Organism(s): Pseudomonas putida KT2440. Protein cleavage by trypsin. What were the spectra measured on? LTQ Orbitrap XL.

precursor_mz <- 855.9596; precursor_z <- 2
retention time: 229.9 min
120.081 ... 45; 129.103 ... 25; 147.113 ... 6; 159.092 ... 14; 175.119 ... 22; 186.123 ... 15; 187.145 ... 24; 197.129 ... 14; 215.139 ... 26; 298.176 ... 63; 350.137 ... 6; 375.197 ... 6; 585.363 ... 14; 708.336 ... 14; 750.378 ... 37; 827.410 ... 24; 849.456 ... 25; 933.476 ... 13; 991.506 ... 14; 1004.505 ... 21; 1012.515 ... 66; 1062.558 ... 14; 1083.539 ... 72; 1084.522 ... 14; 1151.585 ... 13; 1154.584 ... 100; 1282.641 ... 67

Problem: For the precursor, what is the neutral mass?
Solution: It is 1709.905 Da, since (m/z − 1.00728) × 2 gives that value.

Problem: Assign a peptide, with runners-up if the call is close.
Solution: ITTLQAAYVFLDAER [high, 99%]

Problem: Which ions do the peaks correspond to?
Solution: 175.119 = y1 +R, 375.197 = y3 +AE, 750.378 = y6 +FLD, 1012.515 = y8 +YV, 1083.539 = y9 +A, 1154.584 = y10 +A, 1282.641 = y11 +Q, 215.139 = b2 +IT, 197.129 = b2-H2O, 298.176 = b3-H2O, 187.145 = a2, 120.081 = immonium F